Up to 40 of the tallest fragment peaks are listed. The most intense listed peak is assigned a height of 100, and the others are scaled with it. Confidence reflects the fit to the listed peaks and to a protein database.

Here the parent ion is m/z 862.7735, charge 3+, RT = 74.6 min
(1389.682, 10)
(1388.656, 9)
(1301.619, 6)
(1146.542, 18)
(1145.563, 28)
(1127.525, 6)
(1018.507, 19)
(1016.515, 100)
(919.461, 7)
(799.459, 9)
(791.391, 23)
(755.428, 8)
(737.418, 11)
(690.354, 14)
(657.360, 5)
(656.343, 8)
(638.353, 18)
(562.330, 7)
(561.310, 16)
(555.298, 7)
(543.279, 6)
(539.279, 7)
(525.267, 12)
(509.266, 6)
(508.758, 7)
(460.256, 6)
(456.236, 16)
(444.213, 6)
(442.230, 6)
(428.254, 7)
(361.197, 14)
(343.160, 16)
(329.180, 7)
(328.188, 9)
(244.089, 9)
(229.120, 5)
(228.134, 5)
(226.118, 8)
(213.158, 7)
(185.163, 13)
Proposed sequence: VLDGAVTVLDSQSGVEPQTETVWR 0.99
Modifications: none
Formula: C112H180N30O40
Calculated monoisotopic mass: 2585.2973 Da
Explained intensity: 67%
Backbone bonds with an ion: 12 of 23
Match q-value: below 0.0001
Order not shown by the fragments: V1-L2, G4-A5, V6-V8, L9-Q12, S13-V15, T21-V22, W23-R24
Ions assigned:
y2	361.197
y4	561.310
y5	690.354
y6	791.391
y7	919.461
y8	1016.515
y8++	508.758
y9	1145.563
y12	1388.656
b2	213.158
b3	328.188
b5	456.236
b8	755.428
b7-H2O	638.353
b8-H2O	737.418
a2	185.163
int. PQ	226.118
int. GAV	228.134
int. GAVT	329.180
int. DGAV	343.160

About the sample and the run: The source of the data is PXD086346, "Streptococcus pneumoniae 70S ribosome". Organism: Streptococcus pneumoniae TIGR4. Experimental condition: strain: TIGR4; material: purified 70S ribosome; extract: in-gel trypsin digest, three gel slices. The enzyme used for digestion was trypsin. Note that the instrument was Q Exactive HF.